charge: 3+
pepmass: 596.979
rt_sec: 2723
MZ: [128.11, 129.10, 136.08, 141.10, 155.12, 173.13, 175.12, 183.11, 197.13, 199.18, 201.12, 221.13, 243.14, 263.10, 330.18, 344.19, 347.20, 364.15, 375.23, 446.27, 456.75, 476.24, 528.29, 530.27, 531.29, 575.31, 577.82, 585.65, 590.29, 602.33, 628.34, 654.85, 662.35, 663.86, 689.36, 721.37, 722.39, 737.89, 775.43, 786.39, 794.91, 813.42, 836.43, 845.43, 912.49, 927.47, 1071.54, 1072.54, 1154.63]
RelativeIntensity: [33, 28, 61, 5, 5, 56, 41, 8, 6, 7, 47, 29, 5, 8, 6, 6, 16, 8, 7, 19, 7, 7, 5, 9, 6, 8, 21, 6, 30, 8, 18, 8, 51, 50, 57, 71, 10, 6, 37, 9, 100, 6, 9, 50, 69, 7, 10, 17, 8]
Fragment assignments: 175.12 [y1]; 375.23 [y3]; 446.27 [y4]; 575.31 [y5]; 662.35 [y6]; 775.43 [y7]; 912.49 [y8]; 456.75 [y8²⁺]; 1154.63 [y9]; 577.82 [y9²⁺]; 628.34 [y10²⁺]; 663.86 [y11²⁺]; 721.37 [y12²⁺]; 794.91 [y13²⁺]; 530.27 [y13³⁺]; 845.43 [y14²⁺]; 201.12 [b2]; 654.85 [y11-H2O²⁺]; 786.39 [y13-NH3²⁺]; 836.43 [y14-H2O²⁺]; 183.11 [b2-H2O]; 330.18 [b3-H2O]; 173.13 [a2]; 263.10 [internal-FD]; 344.19 [internal-TK[+114.0429]]; 364.15 [internal-TFD]
Candidate: VTFDATK[+114.0429]HLSEASIR, probability 0.99
Share of listed intensity explained: 66%
Cleavages seen: 13 of 14
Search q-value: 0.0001
Source protein: A-kinase anchoring protein 17A (Akap17a, A0AAA9WW07)
Position in protein: 311-325
Taxon: Mus musculus

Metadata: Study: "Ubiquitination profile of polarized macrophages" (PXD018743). This sample is of Mus musculus origin. The sample: material: macrophages; treatment: vehicle (PBS); extract: K-ε-GG ubiquitin remnant peptide enrichment. The peptides result from digestion with trypsin. Instrument = Q Exactive; fragmentation = HCD.